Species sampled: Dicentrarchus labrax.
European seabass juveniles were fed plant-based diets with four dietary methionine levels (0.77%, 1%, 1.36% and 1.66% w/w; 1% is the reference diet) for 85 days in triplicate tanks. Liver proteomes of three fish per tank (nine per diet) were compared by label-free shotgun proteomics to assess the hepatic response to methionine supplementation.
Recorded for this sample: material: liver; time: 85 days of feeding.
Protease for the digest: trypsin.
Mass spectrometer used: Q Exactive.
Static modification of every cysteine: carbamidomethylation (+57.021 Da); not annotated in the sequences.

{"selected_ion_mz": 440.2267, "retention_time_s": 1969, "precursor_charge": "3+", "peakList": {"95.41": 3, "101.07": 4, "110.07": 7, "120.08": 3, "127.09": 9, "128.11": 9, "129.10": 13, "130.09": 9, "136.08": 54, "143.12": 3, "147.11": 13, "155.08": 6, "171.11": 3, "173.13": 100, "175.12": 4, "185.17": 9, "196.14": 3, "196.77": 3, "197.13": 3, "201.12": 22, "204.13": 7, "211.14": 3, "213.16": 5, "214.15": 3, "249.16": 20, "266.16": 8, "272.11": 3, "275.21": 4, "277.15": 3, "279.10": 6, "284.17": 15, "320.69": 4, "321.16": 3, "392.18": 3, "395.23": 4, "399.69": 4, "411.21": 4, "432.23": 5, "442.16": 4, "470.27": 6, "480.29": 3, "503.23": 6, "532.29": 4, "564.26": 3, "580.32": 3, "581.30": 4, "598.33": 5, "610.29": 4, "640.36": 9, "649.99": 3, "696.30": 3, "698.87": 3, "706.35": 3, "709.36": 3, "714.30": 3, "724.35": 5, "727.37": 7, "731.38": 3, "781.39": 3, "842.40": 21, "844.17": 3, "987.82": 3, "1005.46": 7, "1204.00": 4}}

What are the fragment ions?
147.11: y1, 284.17: y2, 470.27: y4, 598.33: y5, 727.37: y6, 842.40: y7, 1005.46: y8, 503.23: y8^2+, 201.12: b2, 129.10: y1-18, 130.09: y1-17, 266.16: y2-18, 580.32: y5-18, 581.30: y5-17, 709.36: y6-18, 173.13: a2, 249.16: int(LY-28), 277.15: int(LY), 279.10: int(YD), 392.18: int(LYD), 101.07: immonium Q, 110.07: immonium H, 136.08: immonium Y

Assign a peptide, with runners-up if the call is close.
  SILYDEQSVHK (99%)

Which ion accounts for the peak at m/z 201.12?
The signal at m/z 201.12 corresponds to b2, namely the first 2 residues (SI), charge 1+.

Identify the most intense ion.
What appears at m/z 173.13 is a2, namely the first 2 residues (SI), charge 1+, minus CO.